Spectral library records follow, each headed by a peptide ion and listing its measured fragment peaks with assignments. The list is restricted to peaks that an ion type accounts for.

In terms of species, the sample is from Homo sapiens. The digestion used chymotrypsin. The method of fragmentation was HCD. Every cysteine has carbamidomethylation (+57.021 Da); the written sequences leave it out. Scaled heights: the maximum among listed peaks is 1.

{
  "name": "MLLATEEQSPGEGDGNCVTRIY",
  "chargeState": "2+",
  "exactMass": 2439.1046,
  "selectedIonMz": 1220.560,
  "Mz": [217.14, 245.13, 298.21, 358.22, 429.25, 451.27, 512.29, 530.30, 552.32, 641.33, 651.38, 659.34, 719.33, 770.38, 788.39, 811.41, 898.44, 916.45, 982.48, 985.47, 1003.48, 1097.51, 1154.53, 1283.57, 1340.59, 1419.63, 1420.63, 1437.65, 1507.66, 1524.68, 1635.71, 1652.74, 1781.78, 1910.82],
  "intensity": [0.089, 0.180, 0.034, 0.165, 0.079, 0.068, 0.045, 0.042, 0.102, 0.073, 0.053, 0.060, 0.033, 0.061, 0.094, 0.058, 0.038, 0.080, 0.216, 0.073, 0.133, 0.047, 0.240, 0.037, 0.091, 0.040, 0.041, 1.000, 0.034, 0.429, 0.060, 0.109, 0.116, 0.066],
  "assignment": ["a2", "b2", "internal-LLA", "b3", "b4", "y3", "b5-H2O", "b5", "y4", "b6-H2O", "y5", "b6", "y13++", "b7-H2O", "b7", "y6", "b8-H2O", "b8", "y8", "b9-H2O", "b9", "y9", "y10", "y11", "y12", "y13-H2O", "y13-NH3", "y13", "y14-NH3", "y14", "y15-NH3", "y15", "y16", "y17"]
}
Posterior probability: 0.99